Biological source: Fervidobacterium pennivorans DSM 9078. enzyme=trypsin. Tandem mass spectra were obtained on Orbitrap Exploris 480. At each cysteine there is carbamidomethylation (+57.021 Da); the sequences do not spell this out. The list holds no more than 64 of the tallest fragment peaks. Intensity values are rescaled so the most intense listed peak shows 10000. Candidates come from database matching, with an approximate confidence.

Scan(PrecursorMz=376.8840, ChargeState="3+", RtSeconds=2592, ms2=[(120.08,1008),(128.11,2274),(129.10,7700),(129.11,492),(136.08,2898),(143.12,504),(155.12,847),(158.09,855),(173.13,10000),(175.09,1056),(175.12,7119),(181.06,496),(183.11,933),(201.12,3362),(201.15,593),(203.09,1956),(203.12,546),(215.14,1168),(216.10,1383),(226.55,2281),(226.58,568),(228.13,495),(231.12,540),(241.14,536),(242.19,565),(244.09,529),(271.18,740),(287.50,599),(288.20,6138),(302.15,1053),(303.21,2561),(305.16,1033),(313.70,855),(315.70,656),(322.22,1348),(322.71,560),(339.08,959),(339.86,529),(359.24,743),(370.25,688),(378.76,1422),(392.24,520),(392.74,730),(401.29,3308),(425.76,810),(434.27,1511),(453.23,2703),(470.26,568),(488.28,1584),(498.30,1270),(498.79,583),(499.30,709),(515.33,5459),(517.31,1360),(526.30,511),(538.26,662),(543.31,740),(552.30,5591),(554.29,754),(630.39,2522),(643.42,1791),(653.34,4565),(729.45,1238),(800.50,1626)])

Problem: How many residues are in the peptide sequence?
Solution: It contains 9 residues.

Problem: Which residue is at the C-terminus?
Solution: Arginine, symbol R.

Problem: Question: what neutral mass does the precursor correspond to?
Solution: Neutral mass = 3 × (m/z − 1.00728) = 1127.630 Da.

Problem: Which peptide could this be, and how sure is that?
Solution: NEELKNLLR (99%)

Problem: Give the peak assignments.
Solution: 175.12 = y1 +R, 288.20 = y2 +L, 401.29 = y3 +L, 201.15 = y3^2+, 515.33 = y4 +N, 643.42 = y5 +K, 378.76 = y6^2+ +L, 244.09 = b2 +NE, 158.09 = y1-17, 271.18 = y2-17, 498.30 = y4-17, 313.70 = y5-17^2+, 370.25 = y6-17^2+, 434.27 = y7-18^2+, 498.79 = y8-18^2+, 216.10 = a2, 129.11 = R immonium, 499.30 = y8-18^2+ M+1

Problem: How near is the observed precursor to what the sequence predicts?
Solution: Theoretical m/z 376.8839; mass error +0.3 ppm.

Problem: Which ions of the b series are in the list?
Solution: b2.

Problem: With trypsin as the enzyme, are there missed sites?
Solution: 1 in total, after K5.

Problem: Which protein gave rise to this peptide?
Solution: Isoleucine--tRNA ligase (ileS, Q9XDB4), residues 831 to 839.